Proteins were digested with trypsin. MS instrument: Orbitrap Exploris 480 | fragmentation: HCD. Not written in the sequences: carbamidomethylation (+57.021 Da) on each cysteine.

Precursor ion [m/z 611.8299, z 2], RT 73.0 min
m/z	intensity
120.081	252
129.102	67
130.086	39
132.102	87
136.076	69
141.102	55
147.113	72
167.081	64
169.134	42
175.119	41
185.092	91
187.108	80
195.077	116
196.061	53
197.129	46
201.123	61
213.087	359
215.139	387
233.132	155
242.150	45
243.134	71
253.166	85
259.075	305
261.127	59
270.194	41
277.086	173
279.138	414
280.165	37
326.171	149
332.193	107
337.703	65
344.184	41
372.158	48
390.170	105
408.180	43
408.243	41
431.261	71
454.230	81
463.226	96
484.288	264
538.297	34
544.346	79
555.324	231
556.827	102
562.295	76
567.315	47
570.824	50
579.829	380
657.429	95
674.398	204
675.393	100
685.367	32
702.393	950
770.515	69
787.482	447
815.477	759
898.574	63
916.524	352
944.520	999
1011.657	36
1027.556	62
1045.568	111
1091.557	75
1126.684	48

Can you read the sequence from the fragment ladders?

From precursor m/z 611.8299 and charge 2+, the neutral mass comes to 1221.645 Da.

The y series is read from the C-terminus and starts from water plus a proton (19.018):
y1 132.102: +113.084 = L/I
y2 279.138: +147.036 = M(+15.99)
y3 408.180: +129.042 = E
The whole peptide (MH+) lies 814.47 above the last y ion, matching an unassigned stretch

b series from the N-terminal end, starting value H+ (1.007):
b2 270.194: +269.187 = possibly L/I + R (order not shown)
b4 484.288: +214.094 = possibly D + V (order not shown)
b5 555.324: +71.036 = A
b6 702.393: +147.069 = F
b7 815.477: +113.084 = L/I
b8 944.520: +129.043 = E
b9 1091.557: +147.037 = M(+15.99)
Going from the last b ion to the whole peptide (MH+ minus water): 113.08 = L/I

Combined: <gap 269.187><gap 214.094>AFLEM[Oxidation]L. These steps give only the mass of each gap. I and L are not distinguished.

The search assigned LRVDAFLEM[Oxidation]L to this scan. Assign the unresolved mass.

LR weighs 269.185, for the gap of 269.187.
VD weighs 214.095, for the gap of 214.094.
The whole peptide comes to 1221.643 Da, against 1221.645 measured.

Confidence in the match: almost certain, 99%
Peak identities: 944.52 b8 | 702.39 b6 | 815.48 b7 | 787.48 a7 | 279.14 y2 | 215.14 y2-CH4SO | 579.83 p-CH4SO^2+ | 916.52 a8 | 259.08 int(EM[Oxidation]-H2O) | 484.29 b4 | 120.08 F immonium | 555.32 b5 | 674.40 a6 | 277.09 int(EM[Oxidation]) | 1045.57 y9-CH4SO | 390.17 y3-H2O | 132.10 y1 | 253.17 b2-NH3 | 1091.56 b9 | 243.13 int(LE) | 1027.56 b9-CH4SO | 261.13 y2-H2O | 408.18 y3 | 270.19 b2 | 408.24 b7^2+ | 344.18 y3-CH4SO | 538.30 b5-NH3 | 685.37 b6-NH3